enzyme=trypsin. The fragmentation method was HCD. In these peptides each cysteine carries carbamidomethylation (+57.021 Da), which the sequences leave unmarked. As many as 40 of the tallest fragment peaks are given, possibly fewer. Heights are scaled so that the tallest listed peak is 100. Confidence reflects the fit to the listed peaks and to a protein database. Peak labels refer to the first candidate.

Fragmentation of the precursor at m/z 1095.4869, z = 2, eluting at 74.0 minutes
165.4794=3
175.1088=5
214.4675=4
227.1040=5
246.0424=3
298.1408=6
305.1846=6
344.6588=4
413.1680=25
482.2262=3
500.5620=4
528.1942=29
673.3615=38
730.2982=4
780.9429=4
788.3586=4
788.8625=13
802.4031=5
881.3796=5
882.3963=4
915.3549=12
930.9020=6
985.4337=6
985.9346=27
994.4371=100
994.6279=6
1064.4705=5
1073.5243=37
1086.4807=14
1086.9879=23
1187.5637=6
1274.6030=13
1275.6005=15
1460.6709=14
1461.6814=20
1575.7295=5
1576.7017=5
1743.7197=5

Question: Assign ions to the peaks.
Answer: a2 at 175.11, int(PE) at 227.10, int(PEA) at 298.14, y3 at 305.18, int(PEAD) at 413.17, b5-H2O at 482.23, int(PEADD) at 528.19, y6 at 673.36, b7 at 730.30, y14(2+) at 788.36, y7 at 802.40, y16(2+) at 881.38, y18-H2O(2+) at 985.43, y18-NH3(2+) at 985.93, y18(2+) at 994.44, y10 at 1073.52, p-H2O(2+) at 1086.48, p-NH3(2+) at 1086.99, y11 at 1187.56, y12 at 1274.60, y12 13C at 1275.60, y13 at 1460.67, y13 13C at 1461.68, y14 at 1575.73

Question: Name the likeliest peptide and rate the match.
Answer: TTPEADDWSNPSSEPRDASK
Assignment confidence: secure

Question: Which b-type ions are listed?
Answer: b7.

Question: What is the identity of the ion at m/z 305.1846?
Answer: Assignment for m/z 305.1846: y3, i.e. the last 3 residues (ASK), charge 1+.

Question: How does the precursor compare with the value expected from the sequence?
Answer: From the calculated m/z, 1095.4827, an error of +3.8 ppm follows.

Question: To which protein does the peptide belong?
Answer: [Pyruvate dehydrogenase (acetyl-transferring)] kinase isozyme 3, mitochondrial (PDK3, Q15120), residues 382 to 401.